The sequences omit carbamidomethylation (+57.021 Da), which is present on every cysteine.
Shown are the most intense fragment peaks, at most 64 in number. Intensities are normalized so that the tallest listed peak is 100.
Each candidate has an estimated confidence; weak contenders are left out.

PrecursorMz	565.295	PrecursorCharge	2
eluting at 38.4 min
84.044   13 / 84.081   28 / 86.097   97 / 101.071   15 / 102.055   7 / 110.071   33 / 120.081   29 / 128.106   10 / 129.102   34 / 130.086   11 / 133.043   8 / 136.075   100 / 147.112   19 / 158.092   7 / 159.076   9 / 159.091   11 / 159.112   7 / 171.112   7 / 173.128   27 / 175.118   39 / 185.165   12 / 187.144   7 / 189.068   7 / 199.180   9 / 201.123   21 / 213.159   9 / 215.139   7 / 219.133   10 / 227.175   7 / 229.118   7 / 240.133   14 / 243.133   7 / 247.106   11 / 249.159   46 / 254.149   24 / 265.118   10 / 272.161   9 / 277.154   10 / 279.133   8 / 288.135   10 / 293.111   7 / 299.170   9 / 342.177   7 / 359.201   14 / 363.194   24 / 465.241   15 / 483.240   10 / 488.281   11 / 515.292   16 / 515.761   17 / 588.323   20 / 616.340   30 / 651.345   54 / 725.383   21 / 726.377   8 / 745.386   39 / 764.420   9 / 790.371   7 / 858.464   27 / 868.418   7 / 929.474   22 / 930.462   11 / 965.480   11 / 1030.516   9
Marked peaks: y1 +R (175.12), y4 +NWI (588.32), y5 +H (725.38), y5(2+) (363.19), y7 +GF (929.47), y7(2+) (465.24), y8 +T (1030.52), y8(2+) (515.76), b2 +VT (201.12), y1-NH3 (158.09), b3-H2O (240.13), a2 (173.13), imm(L/I) (86.10), imm(H) (110.07), imm(F) (120.08), imm(W) (159.09)
Rank 1: VTGFHNWIR
Estimated probability: 90%
Chemical formula: C53H76N16O12; Calculated monoisotopic mass: 1128.5829 Da; Share of listed intensity explained: 35%; Backbone bonds with an ion: 5 of 8; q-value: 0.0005; Protein match: Uridylate-specific endoribonuclease (ENDOU, P21128); Protein positions: 296-304; Measured neutral mass: 1128.575 Da; Order taken from the database: G3-F4, N6-I8

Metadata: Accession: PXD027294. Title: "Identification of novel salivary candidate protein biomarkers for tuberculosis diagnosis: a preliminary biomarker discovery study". Sample: Homo sapiens. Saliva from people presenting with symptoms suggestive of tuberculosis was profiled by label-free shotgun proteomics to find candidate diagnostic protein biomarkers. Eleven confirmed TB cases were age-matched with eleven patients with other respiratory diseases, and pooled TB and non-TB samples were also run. Recorded for this sample: material: saliva. The proteins had been digested by trypsin. The peptide ions were fragmented by HCD; the mass spectrometer was Q Exactive.